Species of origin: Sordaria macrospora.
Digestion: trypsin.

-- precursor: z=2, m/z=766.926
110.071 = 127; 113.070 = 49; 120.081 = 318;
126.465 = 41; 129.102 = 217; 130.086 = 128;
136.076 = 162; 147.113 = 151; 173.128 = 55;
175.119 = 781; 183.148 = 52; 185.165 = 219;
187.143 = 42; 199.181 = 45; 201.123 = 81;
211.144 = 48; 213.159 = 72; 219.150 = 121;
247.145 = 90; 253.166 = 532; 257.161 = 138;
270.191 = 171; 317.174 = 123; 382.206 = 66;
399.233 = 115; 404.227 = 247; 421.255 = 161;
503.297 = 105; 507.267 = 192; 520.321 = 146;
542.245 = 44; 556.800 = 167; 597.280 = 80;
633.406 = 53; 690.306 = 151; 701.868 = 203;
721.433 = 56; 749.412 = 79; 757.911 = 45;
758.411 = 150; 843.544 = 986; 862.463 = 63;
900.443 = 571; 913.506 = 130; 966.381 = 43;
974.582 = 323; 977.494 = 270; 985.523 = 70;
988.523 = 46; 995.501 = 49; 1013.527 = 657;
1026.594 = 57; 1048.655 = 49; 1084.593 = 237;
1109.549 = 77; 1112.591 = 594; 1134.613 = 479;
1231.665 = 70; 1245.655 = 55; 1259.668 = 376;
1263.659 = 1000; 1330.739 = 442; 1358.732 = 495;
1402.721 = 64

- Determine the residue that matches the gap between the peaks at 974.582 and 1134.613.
  A gap of 160.031 fits cysteine (C) with carbamidomethylation, residue mass 160.031.

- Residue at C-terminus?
  Residue: arginine (R).

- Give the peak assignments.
  175.119 is y1 | 421.255 is y3 | 520.321 is y4 | 633.406 is y5 | 843.544 is y7 | 974.582 is y8 | 1134.613 is y9 | 1263.659 is y10 | 270.191 is b2 | 399.233 is b3 | 690.306 is b5 | 900.443 is b7 | 1013.527 is b8 | 507.267 is b8^2+ | 1112.591 is b9 | 556.800 is b9^2+ | 1259.668 is b10 | 1358.732 is b11 | 257.161 is y2-NH3 | 404.227 is y3-NH3 | 503.297 is y4-NH3 | 1245.655 is y10-H2O | 1402.721 is y11-NH3 | 701.868 is y11-NH3^2+ | 253.166 is b2-NH3 | 382.206 is b3-NH3 | 542.245 is b4-NH3 | 1084.593 is a9 | 1231.665 is a10 | 1330.739 is a11 | 757.911 is precursor-H2O^2+ | 758.411 is precursor-NH3^2+ | 183.148 is internal PL-CO | 185.165 is internal IV-CO | 211.144 is internal PL | 213.159 is internal IV | 219.150 is internal VF-CO | 247.145 is internal VF | 120.081 is Imm-F

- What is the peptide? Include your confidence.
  {"LREC[+57.0215]MPLIVFVR": "99%"}

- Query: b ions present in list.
  b2, b3, b5, b7, b8, b9, b10 and b11.

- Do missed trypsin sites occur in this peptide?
  Missed cleavage count: 1; located after R2.